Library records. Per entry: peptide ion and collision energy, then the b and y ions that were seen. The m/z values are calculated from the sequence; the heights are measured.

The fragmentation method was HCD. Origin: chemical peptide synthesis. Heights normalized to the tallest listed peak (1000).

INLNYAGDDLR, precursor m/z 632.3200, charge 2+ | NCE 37
175.119 | 160 "y1+"
228.134 | 760 "b2+"
288.203 | 1000 "y2+"
341.218 | 50 "b3+"
403.230 | 190 "y3+"
518.257 | 20 "y4+"
575.278 | 190 "y5+"
646.315 | 250 "y6+"
809.379 | 190 "y7+"
923.422 | 200 "y8+"
1036.506 | 130 "y9+"
1150.549 | 40 "y10+"

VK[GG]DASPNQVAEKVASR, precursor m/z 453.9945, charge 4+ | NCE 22
262.151 | 10 "y2+"
264.642 | 20 "b4++"
280.679 | 20 "y5++"
308.158 | 80 "b5++"
329.858 | 10 "y9+++"
333.188 | 40 "y3+"
342.214 | 20 "b2+"
345.201 | 20 "y6++"
356.685 | 20 "b6++"
380.719 | 170 "y7++"
400.223 | 1000 "y11+++"
413.706 | 40 "b7++"
429.233 | 40 "y12+++"
430.253 | 210 "y8++"
432.257 | 40 "y4+"
477.736 | 50 "b8++"
494.283 | 200 "y9++"
527.270 | 20 "b9++"
528.278 | 120 "b4+"
551.304 | 220 "y10++"
560.352 | 20 "y5+"
571.967 | 50 "y15+++"
599.831 | 820 "y11++"
615.310 | 400 "b5+"
643.347 | 50 "y12++"
689.394 | 10 "y6+"
736.379 | 10 "y14++"
760.431 | 20 "y7+"
826.405 | 20 "b7+"

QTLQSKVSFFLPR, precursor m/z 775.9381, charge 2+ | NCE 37
175.119 | 260 "y1+"
230.114 | 260 "b2+"
272.172 | 380 "y2+"
343.198 | 180 "b3+"
385.256 | 140 "y3+"
532.324 | 150 "y4+"
661.385 | 30 "y11++"
679.393 | 170 "y5+"
766.425 | 890 "y6+"
865.493 | 900 "y7+"
993.588 | 430 "y8+"
1080.620 | 1000 "y9+"
1208.679 | 460 "y10+"
1321.763 | 240 "y11+"

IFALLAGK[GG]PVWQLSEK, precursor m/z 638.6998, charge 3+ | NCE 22
261.160 | 290 "b2+"
332.197 | 190 "b3+"
363.187 | 20 "y3+"
395.708 | 20 "y6++"
445.281 | 140 "b4+"
464.784 | 40 "b8++"
476.271 | 20 "y4+"
493.769 | 160 "y8++"
558.365 | 100 "b5+"
562.845 | 10 "b10++"
604.330 | 30 "y5+"
614.838 | 50 "y9++"
629.402 | 80 "b6+"
643.349 | 230 "y10++"
678.867 | 370 "y11++"
686.424 | 10 "b7+"
735.409 | 390 "y12++"
790.409 | 90 "y6+"
791.951 | 250 "y13++"
827.470 | 1000 "y14++"
889.478 | 20 "y7+"
901.004 | 270 "y15++"
928.561 | 70 "b8+"
986.531 | 350 "y8+"
1285.690 | 20 "y10+"

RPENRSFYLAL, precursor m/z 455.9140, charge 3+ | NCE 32
132.102 | 530 "y1+"
203.139 | 170 "y2+"
254.161 | 10 "b2+"
327.178 | 20 "b5++"
370.694 | 60 "b6++"
383.204 | 30 "b3+"
444.228 | 200 "b7++"
525.759 | 1000 "b8++"
582.301 | 940 "b9++"
617.820 | 530 "b10++"
1050.512 | 40 "b8+"